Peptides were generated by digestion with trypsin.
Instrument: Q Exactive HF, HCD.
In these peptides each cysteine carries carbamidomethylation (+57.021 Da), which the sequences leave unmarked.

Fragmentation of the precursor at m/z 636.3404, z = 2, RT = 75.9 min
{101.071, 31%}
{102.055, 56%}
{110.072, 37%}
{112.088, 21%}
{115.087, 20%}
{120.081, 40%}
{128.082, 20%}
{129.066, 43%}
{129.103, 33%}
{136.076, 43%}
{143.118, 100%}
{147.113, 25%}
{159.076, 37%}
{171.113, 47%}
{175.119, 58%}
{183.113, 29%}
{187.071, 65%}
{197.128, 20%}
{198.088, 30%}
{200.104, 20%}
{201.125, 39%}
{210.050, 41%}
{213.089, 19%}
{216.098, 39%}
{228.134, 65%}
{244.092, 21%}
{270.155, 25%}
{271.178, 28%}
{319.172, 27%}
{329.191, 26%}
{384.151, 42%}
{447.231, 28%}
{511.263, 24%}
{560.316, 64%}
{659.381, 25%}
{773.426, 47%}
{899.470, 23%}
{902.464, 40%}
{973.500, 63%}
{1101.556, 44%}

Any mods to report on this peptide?
The answer is no.

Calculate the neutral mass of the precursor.
1270.666 Da, i.e. (m/z − 1.00728) × 2.

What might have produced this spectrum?
1. GIGAAENVLQSGR	0.99

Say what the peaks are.
y1 +R = 175.119; y3 +SG = 319.172; y4 +Q = 447.231; y5 +L = 560.316; y6 +V = 659.381; y7 +N = 773.426; y8 +E = 902.464; y9 +A = 973.500; y11 +GA = 1101.556; b2 +GI = 171.113; b3 +G = 228.134; a2 = 143.118; int(GA) = 129.066; int(QS-18) = 198.088; int(GAA) = 200.104; int(QS) = 216.098; int(EN) = 244.092; Imm-Q = 101.071; Imm-E = 102.055; Imm-R-17 = 112.088

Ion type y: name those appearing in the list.
y1, y3, y4, y5, y6, y7, y8, y9 and y11.

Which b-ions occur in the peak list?
b2 and b3.

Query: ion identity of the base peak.
The peak at m/z 143.118 comes from a2, that is, the first 2 residues (GI), charge 1+, minus CO.